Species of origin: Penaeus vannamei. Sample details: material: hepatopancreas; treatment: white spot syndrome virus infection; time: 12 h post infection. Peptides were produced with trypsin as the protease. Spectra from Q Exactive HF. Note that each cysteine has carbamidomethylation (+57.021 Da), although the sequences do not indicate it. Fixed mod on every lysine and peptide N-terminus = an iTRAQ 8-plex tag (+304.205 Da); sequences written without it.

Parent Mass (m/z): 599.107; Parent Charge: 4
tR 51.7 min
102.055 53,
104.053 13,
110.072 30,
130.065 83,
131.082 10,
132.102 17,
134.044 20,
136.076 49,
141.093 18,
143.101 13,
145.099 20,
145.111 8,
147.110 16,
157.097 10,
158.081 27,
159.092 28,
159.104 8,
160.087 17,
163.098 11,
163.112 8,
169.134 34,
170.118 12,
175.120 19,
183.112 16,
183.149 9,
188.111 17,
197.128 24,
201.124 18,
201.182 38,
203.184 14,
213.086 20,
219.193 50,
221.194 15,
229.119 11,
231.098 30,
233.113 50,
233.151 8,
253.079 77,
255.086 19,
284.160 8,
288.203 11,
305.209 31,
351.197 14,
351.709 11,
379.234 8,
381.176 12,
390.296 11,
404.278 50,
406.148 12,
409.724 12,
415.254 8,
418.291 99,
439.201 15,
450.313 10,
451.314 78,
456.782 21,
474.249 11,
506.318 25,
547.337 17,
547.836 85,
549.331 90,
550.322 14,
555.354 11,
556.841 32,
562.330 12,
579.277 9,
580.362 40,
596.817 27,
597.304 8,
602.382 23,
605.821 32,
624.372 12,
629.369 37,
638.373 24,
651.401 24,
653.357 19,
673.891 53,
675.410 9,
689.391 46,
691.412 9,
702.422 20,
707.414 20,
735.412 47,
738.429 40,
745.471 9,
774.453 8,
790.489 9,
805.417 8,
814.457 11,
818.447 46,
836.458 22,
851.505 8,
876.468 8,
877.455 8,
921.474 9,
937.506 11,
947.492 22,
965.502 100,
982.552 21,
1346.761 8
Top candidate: IHFPLVTYAPVISAEK [99%]
Formula: C100[13C]14H181N25[15N]2O28 | Monoisotopic mass: 2392.3980 Da | Share of listed intensity explained: 31% | Measured neutral mass: 2392.399 Da
Annotation:
m/z 451.31: y1 +K
m/z 580.36: y2 +E
m/z 651.40: y3 +A
m/z 738.43: y4 +S
m/z 851.51: y5 +I
m/z 418.29: b1 +I
m/z 555.35: b2 +H
m/z 702.42: b3 +F
m/z 351.71: b3²⁺
m/z 456.78: b5²⁺ +PL
m/z 506.32: b6²⁺ +V
m/z 556.84: b7²⁺ +T
m/z 638.37: b8²⁺ +Y
m/z 1346.76: b9 +A
m/z 673.89: b9²⁺
m/z 547.84: b7-H2O²⁺
m/z 629.37: b8-H2O²⁺
m/z 390.30: a1
m/z 102.06: immonium E
m/z 110.07: immonium H
m/z 136.08: immonium Y